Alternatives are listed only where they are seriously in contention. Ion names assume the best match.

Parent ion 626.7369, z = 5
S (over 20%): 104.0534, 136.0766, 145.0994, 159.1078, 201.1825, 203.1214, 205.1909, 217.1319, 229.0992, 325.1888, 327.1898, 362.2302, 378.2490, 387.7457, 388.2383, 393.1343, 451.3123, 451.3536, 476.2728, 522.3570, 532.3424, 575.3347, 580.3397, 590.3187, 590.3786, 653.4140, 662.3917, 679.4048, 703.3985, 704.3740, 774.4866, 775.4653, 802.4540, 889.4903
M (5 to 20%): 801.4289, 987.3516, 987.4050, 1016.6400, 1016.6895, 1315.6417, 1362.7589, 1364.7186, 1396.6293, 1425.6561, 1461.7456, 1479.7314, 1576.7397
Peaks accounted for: {"Imm-Y": 136.0766, "b1": 362.2302, "y1": 451.3123, "b2": 476.2728, "b3": 575.3347, "b4": 703.3985, "b5": 802.4540, "y5": 889.4903}
Sequence: (itraq8)-GNVQVVIPFLTESYSSSQDPPEK(itraq8) - probable, 90%
Elemental formula: C126[13C]14H221N33[15N]2O45
Error: -0.3 ppm
Share of listed intensity explained: 31%
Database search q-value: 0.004
Protein match: Ubiquitin-like modifier-activating enzyme 1 (UBA1, P22314)
Position in protein: 605-627
Organism: Homo sapiens

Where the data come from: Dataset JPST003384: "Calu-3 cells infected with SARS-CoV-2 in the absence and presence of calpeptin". This sample is of Homo sapiens origin. Conditions of this sample: strain: Calu-3; material: cells. enzyme=trypsin. Tandem mass spectra were obtained on TripleTOF 5600.